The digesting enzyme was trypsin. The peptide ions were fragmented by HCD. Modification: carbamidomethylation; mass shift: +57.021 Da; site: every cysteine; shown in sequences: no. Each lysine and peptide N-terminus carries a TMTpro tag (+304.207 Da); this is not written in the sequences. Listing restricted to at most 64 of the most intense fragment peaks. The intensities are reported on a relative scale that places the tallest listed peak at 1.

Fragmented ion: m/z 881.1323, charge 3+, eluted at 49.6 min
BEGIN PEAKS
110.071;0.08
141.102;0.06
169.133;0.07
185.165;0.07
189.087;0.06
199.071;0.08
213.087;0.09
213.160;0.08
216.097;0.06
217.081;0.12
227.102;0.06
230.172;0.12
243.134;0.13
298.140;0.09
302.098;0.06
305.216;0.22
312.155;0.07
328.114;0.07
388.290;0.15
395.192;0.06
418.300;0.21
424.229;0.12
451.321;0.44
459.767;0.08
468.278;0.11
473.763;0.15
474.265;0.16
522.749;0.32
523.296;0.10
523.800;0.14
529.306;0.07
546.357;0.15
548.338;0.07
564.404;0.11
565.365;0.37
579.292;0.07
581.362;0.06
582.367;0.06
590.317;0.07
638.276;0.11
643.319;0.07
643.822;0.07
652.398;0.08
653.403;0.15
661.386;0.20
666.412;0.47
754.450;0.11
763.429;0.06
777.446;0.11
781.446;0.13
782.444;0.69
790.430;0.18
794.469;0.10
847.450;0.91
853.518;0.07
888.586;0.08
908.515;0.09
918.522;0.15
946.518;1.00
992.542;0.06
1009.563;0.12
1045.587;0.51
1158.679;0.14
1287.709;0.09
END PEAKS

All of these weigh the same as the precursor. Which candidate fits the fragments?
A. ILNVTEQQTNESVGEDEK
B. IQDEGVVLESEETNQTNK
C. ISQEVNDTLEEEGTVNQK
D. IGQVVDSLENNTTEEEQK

The peptide is IQDEGVVLESEETNQTNK (B). The b and y ion matches total 2 for A, 15 for B, 2 for C and 2 for D.

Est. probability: 99%
Identified fragments:
mz,ion
185.165,internal-VL-CO
189.087,internal-ES-CO
199.071,internal-ES-H2O
213.160,internal-VL
216.097,internal-TN
217.081,internal-ES
243.134,internal-LE
302.098,internal-DEG
305.216,cleaved tag
418.300,b1
451.321,y1
546.357,b2
548.338,y2-NH3
565.365,y2
661.386,b3
666.412,y3
777.446,y4-NH3
790.430,b4
794.469,y4
847.450,b5
908.515,y5
918.522,a6
946.518,b6
992.542,y6-NH3
1009.563,y6
1045.587,b7
1158.679,b8
1287.709,b9